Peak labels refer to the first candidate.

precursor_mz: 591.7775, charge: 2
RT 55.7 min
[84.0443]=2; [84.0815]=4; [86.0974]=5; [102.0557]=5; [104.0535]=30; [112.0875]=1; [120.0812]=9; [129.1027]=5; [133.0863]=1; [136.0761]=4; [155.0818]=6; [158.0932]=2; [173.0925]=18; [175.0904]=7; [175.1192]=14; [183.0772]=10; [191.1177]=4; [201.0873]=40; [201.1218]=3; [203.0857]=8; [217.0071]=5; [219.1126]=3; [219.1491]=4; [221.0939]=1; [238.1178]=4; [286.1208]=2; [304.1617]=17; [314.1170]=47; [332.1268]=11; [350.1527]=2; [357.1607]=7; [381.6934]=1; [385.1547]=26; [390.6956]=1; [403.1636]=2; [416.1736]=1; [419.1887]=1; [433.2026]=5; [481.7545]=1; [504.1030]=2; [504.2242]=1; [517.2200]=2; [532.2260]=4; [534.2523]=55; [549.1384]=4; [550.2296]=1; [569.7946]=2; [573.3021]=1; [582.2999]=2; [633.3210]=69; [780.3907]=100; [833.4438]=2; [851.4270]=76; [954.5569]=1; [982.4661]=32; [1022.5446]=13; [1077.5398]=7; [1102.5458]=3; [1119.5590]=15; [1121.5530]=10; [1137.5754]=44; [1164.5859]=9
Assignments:
ion	m/z
y1+	175.1192
y2+	304.1617
y3+	433.2026
y4+	534.2523
y5+	633.3210
y6+	780.3907
y6++	390.6956
y7+	851.4270
y8+	982.4661
b2+	201.0873
b3+	332.1268
b4+	403.1636
b5+	550.2296
y1-NH3+	158.0932
y3-NH3+	416.1736
y4-NH3+	517.2200
y6-H2O++	381.6934
b2-H2O+	183.0772
b3-H2O+	314.1170
b4-H2O+	385.1547
b5-H2O+	532.2260
a1+	102.0557
a2+	173.0925
AM-CO internal	175.0904
AF-CO internal	191.1177
VT internal	201.1218
AM internal	203.0857
AF internal	219.1126
MAF internal	350.1527
Imm-E-H2O	84.0443
Imm-M	104.0535
Imm-R-NH3	112.0875
Imm-F	120.0812
Likeliest peptide: EAMAFVTEER (99%)
Molecular formula: C50H79N13O18S
Theoretical neutral mass: 1181.5387 Da
Mass error: +1.5 ppm
Protein's organism: Homo sapiens

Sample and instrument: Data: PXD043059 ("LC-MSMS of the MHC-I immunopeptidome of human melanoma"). organism=Homo sapiens. Conditions of this sample: extract: MHC class I immunoprecipitated peptides. Undigested sample; no protease applied. Spectra were acquired on orbitrap.